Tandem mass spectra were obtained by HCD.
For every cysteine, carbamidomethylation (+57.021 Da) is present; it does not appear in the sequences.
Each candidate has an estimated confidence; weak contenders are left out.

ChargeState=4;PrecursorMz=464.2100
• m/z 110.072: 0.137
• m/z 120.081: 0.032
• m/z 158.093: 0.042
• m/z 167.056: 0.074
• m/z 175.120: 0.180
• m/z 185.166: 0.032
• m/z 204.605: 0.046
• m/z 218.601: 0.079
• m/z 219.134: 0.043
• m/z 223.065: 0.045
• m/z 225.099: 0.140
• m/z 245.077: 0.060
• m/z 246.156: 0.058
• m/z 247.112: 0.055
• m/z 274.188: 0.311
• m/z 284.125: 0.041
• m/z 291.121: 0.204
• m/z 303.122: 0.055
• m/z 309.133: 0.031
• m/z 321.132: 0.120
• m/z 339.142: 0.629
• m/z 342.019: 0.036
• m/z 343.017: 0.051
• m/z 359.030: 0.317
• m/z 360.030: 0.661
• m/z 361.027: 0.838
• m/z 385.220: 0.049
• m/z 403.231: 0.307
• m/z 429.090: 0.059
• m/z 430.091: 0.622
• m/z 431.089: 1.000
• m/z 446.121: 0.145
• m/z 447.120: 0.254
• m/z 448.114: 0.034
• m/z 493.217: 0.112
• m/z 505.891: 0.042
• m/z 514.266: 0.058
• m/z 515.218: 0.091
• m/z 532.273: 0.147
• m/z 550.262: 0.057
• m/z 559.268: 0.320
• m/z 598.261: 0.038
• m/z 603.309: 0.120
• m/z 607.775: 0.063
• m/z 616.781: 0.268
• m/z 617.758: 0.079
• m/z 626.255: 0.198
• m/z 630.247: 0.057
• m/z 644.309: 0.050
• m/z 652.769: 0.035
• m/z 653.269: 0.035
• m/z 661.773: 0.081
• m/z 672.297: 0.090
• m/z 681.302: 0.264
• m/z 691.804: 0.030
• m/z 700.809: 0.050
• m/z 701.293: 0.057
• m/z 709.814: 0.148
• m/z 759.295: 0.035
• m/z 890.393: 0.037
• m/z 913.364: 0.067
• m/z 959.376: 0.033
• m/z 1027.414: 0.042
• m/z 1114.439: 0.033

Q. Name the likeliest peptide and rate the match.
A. HSNPGEDARDGDAEEVR [confident]

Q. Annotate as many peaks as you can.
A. y1 (175.120); y2 (274.188); y3 (403.231); y4 (532.273); y5 (603.309); y8 (890.393); y10^2+ (559.268); y11^2+ (616.781); y12^2+ (681.302); y13^2+ (709.814); y14^3+ (505.891); b2 (225.099); b3 (339.142); b4^2+ (218.601); b5 (493.217); b5^2+ (247.112); b12^2+ (626.255); b13^2+ (661.773); y1-NH3 (158.093); y3-H2O (385.220); y4-H2O (514.266); y10-H2O^2+ (550.262); y11-H2O^2+ (607.775); y12-H2O^2+ (672.297); y13-H2O^2+ (700.809); y13-NH3^2+ (701.293); b3-H2O (321.132); b6-NH3^2+ (303.122); b13-H2O^2+ (652.769); int. ED (245.077); int. PGE (284.125); imm H (110.072); b13-H2O^2+ iso1 (653.269)

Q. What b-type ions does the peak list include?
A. b2, b3, b4, b5, b12 and b13.

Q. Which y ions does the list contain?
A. y1, y2, y3, y4, y5, y8, y10, y11, y12, y13 and y14.

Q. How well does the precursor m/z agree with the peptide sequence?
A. Against the calculated m/z of 464.2057, the error is +9.3 ppm.